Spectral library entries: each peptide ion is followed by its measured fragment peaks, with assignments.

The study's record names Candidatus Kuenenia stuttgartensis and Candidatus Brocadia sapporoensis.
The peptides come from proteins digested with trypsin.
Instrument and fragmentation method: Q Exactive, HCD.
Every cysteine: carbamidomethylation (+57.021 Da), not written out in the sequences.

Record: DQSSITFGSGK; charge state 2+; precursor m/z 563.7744
84.045 9% (imm(Q-NH3)),
84.082 12% (imm(K-NH3)),
86.097 38% (imm(L/I)),
88.040 32% (a1+),
104.054 11%,
110.072 7%,
111.045 14%,
115.051 5%,
120.081 8% (imm(F)),
129.066 11%,
129.103 22% (y1-H2O+),
130.087 6% (y1-NH3+),
133.061 100%,
134.994 6%,
136.076 5%,
143.118 29%,
147.113 11% (y1+),
171.113 26%,
173.093 6%,
173.129 21% (internal SI-CO),
175.120 6%,
181.061 5%,
184.072 7%,
186.124 5% (y2-H2O+),
199.072 5%,
201.124 10% (internal SI),
204.135 14% (y2+),
209.057 14%,
210.041 6%,
216.099 6% (a2+),
226.083 14% (b2-H2O+),
227.067 32% (b2-NH3+),
244.094 58% (b2+),
249.124 6% (internal TF),
254.150 10%,
255.146 8%,
263.042 7%,
265.058 5%,
270.146 5%,
272.168 8%,
291.167 18% (y3+),
296.089 8%,
313.115 8% (b3-H2O+),
325.224 5%,
327.702 7%,
330.179 6% (y4-H2O+),
331.126 5% (b3+),
348.189 36% (y4+),
363.220 11%,
365.110 5%,
371.193 7%,
382.136 6%,
383.121 5%,
472.290 42%,
495.258 27% (y5+),
530.330 7%,
571.358 14%,
596.306 39% (y6+),
672.406 30%,
709.390 12% (y7+),
710.384 5%,
743.446 10%,
796.423 15% (y8+),
883.454 25% (y9+)
Probability correct: 99%

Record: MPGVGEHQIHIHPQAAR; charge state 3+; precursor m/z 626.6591
155.082 24% (internal PG),
158.093 6% (y1-NH3+),
175.120 23% (y1+),
181.098 8%,
201.106 8% (a2+),
223.156 7% (internal IH-CO),
226.120 6% (internal PQ),
226.155 9%,
229.101 9% (b2+),
231.114 12%,
249.123 15%,
251.151 10% (internal IH),
254.151 12% (internal PGV),
259.109 7%,
266.126 8% (internal HQ),
271.657 11% (y5++),
286.123 18% (b3+),
317.032 12%,
317.195 5% (y3+),
324.131 7% (internal GEH),
331.181 5%,
340.187 12% (y6++),
344.982 6%,
357.197 11%,
373.152 22%,
440.217 5% (internal PGVGE),
444.189 6%,
445.253 5% (y4+),
452.187 10% (internal GEHQ),
464.245 6%,
465.258 7% (y8++),
478.243 9%,
498.598 5%,
525.280 7% (y5-NH3+),
531.621 6% (y14+++),
542.306 100% (y5+),
550.627 8% (y15+++),
565.275 7%,
577.312 5% (y10-NH3++),
582.979 27% (y16+++),
589.318 5%,
608.281 6%,
618.324 11%,
654.360 16% (y11++),
679.366 53% (y6+),
702.337 6%,
705.334 8%,
719.371 26%,
721.367 6%,
747.392 21% (y13++),
790.409 24%,
792.449 23% (y7+),
796.926 5% (y14++),
797.428 5% (y14++ 13C),
818.420 7%,
825.437 20% (y15++),
861.446 10%,
873.964 13% (y16++),
929.509 36% (y8+),
955.477 9%,
975.488 9%,
1042.594 17% (y9+),
1068.562 8%,
1170.650 9% (y10+)
Probability correct: 99%